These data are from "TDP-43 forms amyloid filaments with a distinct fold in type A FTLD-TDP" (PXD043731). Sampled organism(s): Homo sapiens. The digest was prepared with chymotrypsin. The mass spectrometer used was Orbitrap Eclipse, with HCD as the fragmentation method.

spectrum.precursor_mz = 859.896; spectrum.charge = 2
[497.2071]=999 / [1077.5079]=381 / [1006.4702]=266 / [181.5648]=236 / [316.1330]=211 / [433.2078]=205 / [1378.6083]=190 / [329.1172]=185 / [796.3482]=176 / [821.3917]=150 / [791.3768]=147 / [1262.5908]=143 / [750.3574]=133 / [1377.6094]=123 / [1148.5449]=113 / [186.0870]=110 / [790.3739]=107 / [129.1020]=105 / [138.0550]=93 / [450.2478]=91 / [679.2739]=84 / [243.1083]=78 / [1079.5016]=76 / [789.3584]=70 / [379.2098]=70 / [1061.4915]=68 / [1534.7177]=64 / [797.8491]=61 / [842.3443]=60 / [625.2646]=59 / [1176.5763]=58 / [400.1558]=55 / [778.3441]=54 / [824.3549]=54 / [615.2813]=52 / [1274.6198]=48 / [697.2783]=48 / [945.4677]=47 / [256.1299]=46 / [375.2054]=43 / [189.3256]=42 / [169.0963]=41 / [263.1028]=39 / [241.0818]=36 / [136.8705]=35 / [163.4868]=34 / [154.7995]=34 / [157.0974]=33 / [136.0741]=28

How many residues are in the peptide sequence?
The peptide is 18 residues long.

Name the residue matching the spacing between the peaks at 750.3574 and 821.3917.
The step is 71.0343; alanine (A) has residue mass 71.0371 and matches it.

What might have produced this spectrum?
{"GQGVDNAAGQAGNEAGRF": 0.99}

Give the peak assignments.
- 186.0870: b2
- 243.1083: b3
- 379.2098: y3
- 450.2478: y4
- 625.2646: b7-NH3
- 750.3574: y7
- 821.3917: y8
- 1006.4702: y10
- 1077.5079: y11
- 1148.5449: y12
- 1262.5908: y13
- 1377.6094: y14
- 1378.6083: y14 isotope

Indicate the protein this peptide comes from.
Suprabasin (SBSN, Q6UWP8), residues 153 to 170.